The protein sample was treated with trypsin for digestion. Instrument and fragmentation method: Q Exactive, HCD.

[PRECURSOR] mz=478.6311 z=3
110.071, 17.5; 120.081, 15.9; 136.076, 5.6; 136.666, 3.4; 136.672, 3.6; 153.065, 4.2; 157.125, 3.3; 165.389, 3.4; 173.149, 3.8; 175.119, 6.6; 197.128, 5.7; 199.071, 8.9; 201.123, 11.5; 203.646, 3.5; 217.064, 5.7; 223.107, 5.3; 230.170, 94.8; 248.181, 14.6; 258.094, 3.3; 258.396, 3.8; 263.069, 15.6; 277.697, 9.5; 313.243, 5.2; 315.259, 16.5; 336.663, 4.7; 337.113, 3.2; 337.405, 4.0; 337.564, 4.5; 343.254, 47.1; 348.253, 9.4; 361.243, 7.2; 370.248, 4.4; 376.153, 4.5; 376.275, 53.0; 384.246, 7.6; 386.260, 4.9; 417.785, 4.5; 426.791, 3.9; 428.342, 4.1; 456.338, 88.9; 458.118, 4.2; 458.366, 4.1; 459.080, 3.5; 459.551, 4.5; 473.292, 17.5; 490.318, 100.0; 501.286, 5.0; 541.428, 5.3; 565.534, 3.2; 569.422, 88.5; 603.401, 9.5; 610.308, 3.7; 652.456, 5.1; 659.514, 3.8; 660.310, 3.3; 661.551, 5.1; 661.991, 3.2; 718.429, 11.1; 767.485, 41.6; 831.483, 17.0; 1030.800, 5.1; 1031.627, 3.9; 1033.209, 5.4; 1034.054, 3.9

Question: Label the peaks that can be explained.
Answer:
mz,ion
376.275,y1 +K[TMT6plex]
490.318,y2 +N
603.401,y3 +L
718.429,y4 +D
343.254,b1 +[TMT6plex]-I
456.338,b2 +L
569.422,b3 +L
831.483,b5 +M[Oxidation]D
473.292,y2-17
652.456,b4-64
767.485,b5-64
315.259,a1
428.342,a2
541.428,a3
263.069,int M[Oxidation]D
376.153,int LM[Oxidation]D
230.170,cleaved tag

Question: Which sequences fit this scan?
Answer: [TMT6plex]-ILLM[Oxidation]DLNK[TMT6plex]
ID confidence: 99%

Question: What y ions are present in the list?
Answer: y1, y2, y3 and y4.

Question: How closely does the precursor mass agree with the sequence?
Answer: Computed m/z 478.6316, giving -1.0 ppm error.